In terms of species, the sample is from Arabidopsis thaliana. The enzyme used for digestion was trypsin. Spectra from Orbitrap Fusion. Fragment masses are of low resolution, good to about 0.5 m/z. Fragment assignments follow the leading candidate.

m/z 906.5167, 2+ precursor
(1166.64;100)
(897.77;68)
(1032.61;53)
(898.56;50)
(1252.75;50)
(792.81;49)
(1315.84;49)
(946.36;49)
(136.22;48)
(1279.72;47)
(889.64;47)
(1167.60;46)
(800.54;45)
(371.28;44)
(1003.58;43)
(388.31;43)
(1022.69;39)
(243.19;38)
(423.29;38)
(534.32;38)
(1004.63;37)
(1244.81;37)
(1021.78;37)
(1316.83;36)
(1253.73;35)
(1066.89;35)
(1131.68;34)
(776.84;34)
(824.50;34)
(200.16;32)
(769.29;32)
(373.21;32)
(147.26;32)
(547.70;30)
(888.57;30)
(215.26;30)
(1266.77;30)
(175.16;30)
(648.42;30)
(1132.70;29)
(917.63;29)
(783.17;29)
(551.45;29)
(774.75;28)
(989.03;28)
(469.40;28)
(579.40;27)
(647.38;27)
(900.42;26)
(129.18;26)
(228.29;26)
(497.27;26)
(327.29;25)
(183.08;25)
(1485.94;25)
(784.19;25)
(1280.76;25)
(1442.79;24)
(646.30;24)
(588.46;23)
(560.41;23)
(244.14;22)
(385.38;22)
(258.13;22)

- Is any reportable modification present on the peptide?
  No reportable modification.

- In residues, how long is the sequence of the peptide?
  A total of 17 residues.

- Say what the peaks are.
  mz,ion
147.26,y1
388.31,y3
588.46,y5
917.63,y8
1032.61,y9
1131.68,y10
1244.81,y11
1315.84,y12
1485.94,y14
228.29,b2
327.29,b3
497.27,b5
129.18,y1-H2O
258.13,y2-NH3
900.42,y8-NH3
551.45,b6-NH3
200.16,a2
469.40,a5
897.77,p-H2O++
1132.70,y10 isotope
1316.83,y12 isotope

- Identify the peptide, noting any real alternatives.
  QVVGIALVDSQNSIIQK
Posterior probability: 95%